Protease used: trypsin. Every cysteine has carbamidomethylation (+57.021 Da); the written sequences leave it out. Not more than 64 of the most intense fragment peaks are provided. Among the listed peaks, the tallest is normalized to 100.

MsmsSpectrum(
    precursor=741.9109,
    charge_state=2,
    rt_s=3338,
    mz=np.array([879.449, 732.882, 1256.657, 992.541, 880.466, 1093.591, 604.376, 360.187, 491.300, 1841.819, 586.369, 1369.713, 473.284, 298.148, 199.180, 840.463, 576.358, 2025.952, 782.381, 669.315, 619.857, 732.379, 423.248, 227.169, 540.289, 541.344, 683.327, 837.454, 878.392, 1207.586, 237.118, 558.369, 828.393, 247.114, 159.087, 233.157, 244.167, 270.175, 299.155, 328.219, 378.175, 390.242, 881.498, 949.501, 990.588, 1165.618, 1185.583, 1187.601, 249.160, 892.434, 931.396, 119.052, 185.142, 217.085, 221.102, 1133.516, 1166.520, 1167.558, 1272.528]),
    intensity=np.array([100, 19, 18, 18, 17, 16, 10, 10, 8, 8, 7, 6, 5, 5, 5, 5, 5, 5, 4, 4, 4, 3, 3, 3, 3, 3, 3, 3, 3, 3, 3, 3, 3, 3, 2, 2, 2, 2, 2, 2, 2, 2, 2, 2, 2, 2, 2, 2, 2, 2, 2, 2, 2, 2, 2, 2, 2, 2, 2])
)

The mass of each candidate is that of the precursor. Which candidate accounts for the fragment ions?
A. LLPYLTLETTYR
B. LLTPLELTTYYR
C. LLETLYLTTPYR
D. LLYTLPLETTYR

Candidate D, LLYTLPLETTYR.

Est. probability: 0.99
Peaks accounted for: 669.315 y5; 879.449 y7; 992.541 y8; 1093.591 y9; 1256.657 y10; 1369.713 y11; 390.242 b3; 604.376 b5; 473.284 b4-H2O; 586.369 b5-H2O; 199.180 a2